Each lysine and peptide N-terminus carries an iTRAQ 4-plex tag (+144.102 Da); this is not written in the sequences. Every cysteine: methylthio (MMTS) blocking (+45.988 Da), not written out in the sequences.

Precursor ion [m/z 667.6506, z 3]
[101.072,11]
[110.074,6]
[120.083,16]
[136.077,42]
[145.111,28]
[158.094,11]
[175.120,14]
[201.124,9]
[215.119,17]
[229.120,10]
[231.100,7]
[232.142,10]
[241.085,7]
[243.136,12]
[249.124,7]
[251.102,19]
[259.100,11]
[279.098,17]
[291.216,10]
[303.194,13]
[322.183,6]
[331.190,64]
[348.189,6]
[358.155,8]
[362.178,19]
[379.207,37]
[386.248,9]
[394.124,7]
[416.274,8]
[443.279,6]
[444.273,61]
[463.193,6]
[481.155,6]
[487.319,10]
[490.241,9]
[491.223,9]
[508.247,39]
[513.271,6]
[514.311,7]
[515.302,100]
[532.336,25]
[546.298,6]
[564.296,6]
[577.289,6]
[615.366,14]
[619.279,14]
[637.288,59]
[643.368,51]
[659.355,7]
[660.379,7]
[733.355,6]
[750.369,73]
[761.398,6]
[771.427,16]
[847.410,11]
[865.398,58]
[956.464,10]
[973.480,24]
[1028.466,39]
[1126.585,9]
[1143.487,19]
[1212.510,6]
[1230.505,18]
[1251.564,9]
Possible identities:
1. WLAQQSDYDLEEFGR | 99%
Formula: C87[13C]3H129N22[15N]O29
Backbone bonds with an ion: 14 of 14
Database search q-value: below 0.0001
Source protein: CbbBc protein (DN052_07920, A0A2W1K411)
Protein positions: 95-109
Species: Acidithiobacillus ferrooxidans
Assigned peaks:
ion	m/z
imm F	120.083
imm Y	136.077
y1-NH3	158.094
y1	175.120
y2	232.142
int DY-CO	251.102
int DY	279.098
a1	303.194
b1	331.190
y3-NH3	362.178
y3	379.207
int DYD	394.124
a2	416.274
b2	444.273
int SDYD	481.155
a3	487.319
y4-H2O	490.241
y4-NH3	491.223
y4	508.247
b3	515.302
a4	615.366
y5-H2O	619.279
y5	637.288
b4	643.368
y6-NH3	733.355
y6	750.369
b5	771.427
y7-H2O	847.410
y7	865.398
b7-NH3	956.464
b7	973.480
y8	1028.466
y9	1143.487
y10-H2O	1212.510
y10	1230.505
b9	1251.564

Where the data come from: Sampled organism(s): Acidithiobacillus ferrooxidans ATCC 53993. Sample conditions: strain: ATCC 53993; material: cells; itraq mix: control (114), adapted to 100 mM CdSO4 (115), 60 min shock in 75 mM CdSO4 (116). Digested with trypsin. Instrument: TripleTOF 5600.